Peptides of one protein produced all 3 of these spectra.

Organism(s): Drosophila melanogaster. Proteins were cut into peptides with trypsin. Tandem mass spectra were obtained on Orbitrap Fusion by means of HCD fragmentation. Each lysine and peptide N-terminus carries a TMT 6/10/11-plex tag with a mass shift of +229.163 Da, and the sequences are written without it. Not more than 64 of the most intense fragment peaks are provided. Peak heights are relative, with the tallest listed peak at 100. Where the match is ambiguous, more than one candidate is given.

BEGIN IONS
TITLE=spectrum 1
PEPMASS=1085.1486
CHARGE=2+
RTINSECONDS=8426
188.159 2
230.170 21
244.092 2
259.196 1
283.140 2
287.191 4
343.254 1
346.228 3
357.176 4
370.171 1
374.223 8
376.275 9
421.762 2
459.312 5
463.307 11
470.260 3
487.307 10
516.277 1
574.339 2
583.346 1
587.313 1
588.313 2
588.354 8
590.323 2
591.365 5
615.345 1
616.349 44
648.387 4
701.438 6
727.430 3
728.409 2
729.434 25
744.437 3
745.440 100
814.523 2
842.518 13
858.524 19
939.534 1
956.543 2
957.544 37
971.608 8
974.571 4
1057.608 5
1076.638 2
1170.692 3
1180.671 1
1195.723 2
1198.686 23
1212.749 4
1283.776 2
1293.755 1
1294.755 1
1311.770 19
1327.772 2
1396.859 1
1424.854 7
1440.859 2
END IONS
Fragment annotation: y1 at 376.275, y2 at 463.307, y3 at 591.365, y4 at 648.387, y5 at 745.440, y6 at 858.524, y7 at 971.608, y9 at 1212.749, y10 at 1327.772, y11 at 1440.859, b1 at 287.191, b2 at 374.223, b3 at 487.307, b4 at 616.349, b5 at 729.434, b6 at 842.518, b7 at 957.544, b9 at 1198.686, b10 at 1311.770, b11 at 1424.854, y3-NH3 at 574.339, y5-H2O at 727.430, y5-NH3 at 728.409, y9-NH3 at 1195.723, b7-H2O at 939.534, b9-H2O at 1180.671, b10-H2O at 1293.755, a1 at 259.196, a2 at 346.228, a3 at 459.312, a4 at 588.354, a5 at 701.438, a6 at 814.523, a9 at 1170.692, a10 at 1283.776, a11 at 1396.859, precursor-NH3 2+ at 1076.638, internal-DQ at 244.092, internal-PGQ at 283.140, internal-LDQ at 357.176, internal-PGQS at 370.171, internal-ILDQ at 470.260, cleaved tag at 230.170, b10-H2O isotope at 1294.755
Possible sequences:
1) GSLEILDQLLLPGQSK, probability 99%

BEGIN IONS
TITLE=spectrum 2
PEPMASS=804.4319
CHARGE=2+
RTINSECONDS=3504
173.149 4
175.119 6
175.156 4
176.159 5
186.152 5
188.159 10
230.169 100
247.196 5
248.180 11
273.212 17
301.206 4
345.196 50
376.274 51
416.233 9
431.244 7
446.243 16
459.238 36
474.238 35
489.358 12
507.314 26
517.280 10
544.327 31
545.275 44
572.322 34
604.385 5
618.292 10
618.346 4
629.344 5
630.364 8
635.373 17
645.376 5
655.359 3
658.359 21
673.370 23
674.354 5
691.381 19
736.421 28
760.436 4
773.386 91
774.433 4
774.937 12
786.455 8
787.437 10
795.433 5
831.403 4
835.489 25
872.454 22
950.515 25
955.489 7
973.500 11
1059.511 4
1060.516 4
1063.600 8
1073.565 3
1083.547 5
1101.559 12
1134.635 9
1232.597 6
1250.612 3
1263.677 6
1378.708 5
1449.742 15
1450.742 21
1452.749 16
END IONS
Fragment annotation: y1 at 376.274, y2 at 507.314, y3 at 635.373, y4 at 736.421, y5 at 835.489, y6 at 950.515, y7 at 1063.600, y8 at 1134.635, y9 at 1263.677, b1 at 345.196, b2 at 474.238, b3 at 545.275, b4 at 658.359, b5 at 773.386, b6 at 872.454, b7 at 973.500, b8 at 1101.559, b9 at 1232.597, y3-NH3 at 618.346, b7-H2O at 955.489, b8-H2O at 1083.547, a2 at 446.243, a3 at 517.280, a4 at 630.364, a8 at 1073.565, precursor-H2O 2+ at 795.433, cleaved tag at 230.169
Possible sequences:
1) DEAIDVTQMK, probability 90%

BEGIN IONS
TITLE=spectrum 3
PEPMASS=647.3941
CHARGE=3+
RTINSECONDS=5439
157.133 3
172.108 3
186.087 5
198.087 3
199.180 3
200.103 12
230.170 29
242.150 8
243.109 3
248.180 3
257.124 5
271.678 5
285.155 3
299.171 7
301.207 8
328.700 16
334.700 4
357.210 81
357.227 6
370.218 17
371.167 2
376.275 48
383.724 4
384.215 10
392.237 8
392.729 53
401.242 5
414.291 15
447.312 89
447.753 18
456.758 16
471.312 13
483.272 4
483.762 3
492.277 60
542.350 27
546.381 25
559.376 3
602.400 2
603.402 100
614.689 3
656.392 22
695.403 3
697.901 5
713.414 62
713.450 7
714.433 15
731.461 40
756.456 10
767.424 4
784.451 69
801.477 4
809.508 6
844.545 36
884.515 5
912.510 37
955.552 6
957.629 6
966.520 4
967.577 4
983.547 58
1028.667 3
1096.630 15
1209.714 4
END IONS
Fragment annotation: y1 at 376.275, y2 at 447.312, y3 at 546.381, y4 at 603.402, y5 at 731.461, y6 at 844.545, y7 at 957.629, y8 at 1028.667, b1 at 301.207, b2 at 414.291, b3 at 471.312, b4 at 542.350, b5 at 656.392, b6 at 713.414, b7 at 784.451, b8 at 912.510, b9 at 983.547, b10 at 1096.630, b11 at 1209.714, y5-NH3 at 714.433, b6-H2O at 695.403, b7-NH3 at 767.424, b9-NH3 at 966.520, a7 at 756.456, a8 at 884.515, a9 at 955.552, internal-AQ-CO at 172.108, internal-AN at 186.087, internal-AQ at 200.103, internal-LQ at 242.150, internal-GAN at 243.109, internal-GAQ at 257.124, internal-QGV at 285.155, internal-LQG at 299.171, internal-NGAQ at 371.167, cleaved tag at 230.170
Possible sequences:
1) AIGANGAQAILQGVAK, probability 99%

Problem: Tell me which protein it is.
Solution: Methylthioribose-1-phosphate isomerase (CG11334, Q9V9X4).

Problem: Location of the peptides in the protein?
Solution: GSLEILDQLLLPGQSK (11-26), DEAIDVTQMK (112-121), AIGANGAQAILQGVAK (141-156).

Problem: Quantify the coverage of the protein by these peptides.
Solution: Out of 364 residues, 42; that is 12%.